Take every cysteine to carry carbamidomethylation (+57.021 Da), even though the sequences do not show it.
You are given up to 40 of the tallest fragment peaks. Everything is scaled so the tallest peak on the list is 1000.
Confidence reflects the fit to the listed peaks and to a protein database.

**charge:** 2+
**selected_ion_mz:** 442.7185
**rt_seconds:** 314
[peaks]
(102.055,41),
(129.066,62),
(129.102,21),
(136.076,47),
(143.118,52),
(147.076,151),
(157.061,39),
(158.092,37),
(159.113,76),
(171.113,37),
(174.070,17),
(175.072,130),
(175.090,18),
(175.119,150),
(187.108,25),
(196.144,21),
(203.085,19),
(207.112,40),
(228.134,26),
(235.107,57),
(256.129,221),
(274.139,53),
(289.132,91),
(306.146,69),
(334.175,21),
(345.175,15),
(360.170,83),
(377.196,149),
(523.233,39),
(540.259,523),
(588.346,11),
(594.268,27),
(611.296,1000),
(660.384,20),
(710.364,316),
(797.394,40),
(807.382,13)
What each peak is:
175.12 y1 +R
377.20 y3 +AM
540.26 y4 +Y
611.30 y5 +A
710.36 y6 +V
797.39 y7 +S
175.07 b2 +SS
274.14 b3 +V
345.18 b4 +A
158.09 y1-NH3
289.13 y2-NH3
360.17 y3-NH3
523.23 y4-NH3
594.27 y5-NH3
157.06 b2-H2O
256.13 b3-H2O
147.08 a2
143.12 internal VA-CO
159.11 internal SV-CO
171.11 internal VA
175.09 internal AM-CO
187.11 internal SV
203.09 internal AM
207.11 internal AY-CO
235.11 internal AY
306.15 internal AYA
334.18 internal VAY
136.08 imm Y
Likeliest peptide: SSVAYAMR (prob. 99%)
Mods: none | Precursor error: +0.3 ppm | Bond coverage: 6 of 7 | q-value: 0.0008

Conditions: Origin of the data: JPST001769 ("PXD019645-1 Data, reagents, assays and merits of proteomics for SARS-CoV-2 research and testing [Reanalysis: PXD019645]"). Proteolytic enzyme: trypsin. These spectra were measured on Orbitrap Fusion Lumos.